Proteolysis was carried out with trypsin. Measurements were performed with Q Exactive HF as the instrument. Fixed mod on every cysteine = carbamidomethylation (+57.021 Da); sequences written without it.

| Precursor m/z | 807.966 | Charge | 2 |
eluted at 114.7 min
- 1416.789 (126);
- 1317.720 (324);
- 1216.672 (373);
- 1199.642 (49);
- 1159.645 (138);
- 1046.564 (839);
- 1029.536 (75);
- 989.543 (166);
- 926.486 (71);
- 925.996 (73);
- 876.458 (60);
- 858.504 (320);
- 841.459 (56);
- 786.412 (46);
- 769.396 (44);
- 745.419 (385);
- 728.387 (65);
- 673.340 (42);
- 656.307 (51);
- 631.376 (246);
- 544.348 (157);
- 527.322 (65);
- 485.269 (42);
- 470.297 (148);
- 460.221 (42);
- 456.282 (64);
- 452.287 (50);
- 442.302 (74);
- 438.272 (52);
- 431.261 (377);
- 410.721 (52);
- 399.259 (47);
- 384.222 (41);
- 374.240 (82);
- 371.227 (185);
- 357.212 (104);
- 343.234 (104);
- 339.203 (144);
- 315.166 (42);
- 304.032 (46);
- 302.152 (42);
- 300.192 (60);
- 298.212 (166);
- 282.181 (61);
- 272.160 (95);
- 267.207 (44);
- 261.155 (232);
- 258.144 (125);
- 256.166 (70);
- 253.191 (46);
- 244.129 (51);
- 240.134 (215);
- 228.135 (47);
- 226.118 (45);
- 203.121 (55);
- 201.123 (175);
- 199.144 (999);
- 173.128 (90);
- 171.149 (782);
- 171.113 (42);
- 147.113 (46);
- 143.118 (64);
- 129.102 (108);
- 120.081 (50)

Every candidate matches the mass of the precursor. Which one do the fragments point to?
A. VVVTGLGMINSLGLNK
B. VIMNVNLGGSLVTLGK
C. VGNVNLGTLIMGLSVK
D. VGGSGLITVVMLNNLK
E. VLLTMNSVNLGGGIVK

VVVTGLGMINSLGLNK, option A.

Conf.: 99%
Peak annotations: 129.102 -> y1-H2O+, 143.118 -> int(GL-CO), 147.113 -> y1+, 171.113 -> int(GL), 171.149 -> a2+, 173.128 -> int(VT-CO), 199.144 -> b2+, 201.123 -> int(VT), 228.135 -> int(IN), 240.134 -> int(VTG-H2O), 244.129 -> y2-NH3+, 258.144 -> int(VTG), 261.155 -> y2+, 272.160 -> int(TGL), 282.181 -> int(VVT-H2O), 298.212 -> b3+, 300.192 -> int(VVT), 302.152 -> int(LGM), 315.166 -> int(INS), 357.212 -> y3-NH3+, 371.227 -> int(VTGL), 374.240 -> y3+, 399.259 -> b4+, 431.261 -> y4+, 438.272 -> b5-H2O+, 456.282 -> b5+, 527.322 -> y5-NH3+, 544.348 -> y5+, 631.376 -> y6+, 728.387 -> y7-NH3+, 745.419 -> y7+, 858.504 -> y8+, 989.543 -> y9+, 1029.536 -> y10-NH3+, 1046.564 -> y10+, 1159.645 -> y11+, 1199.642 -> y12-NH3+, 1216.672 -> y12+, 1317.720 -> y13+, 1416.789 -> y14+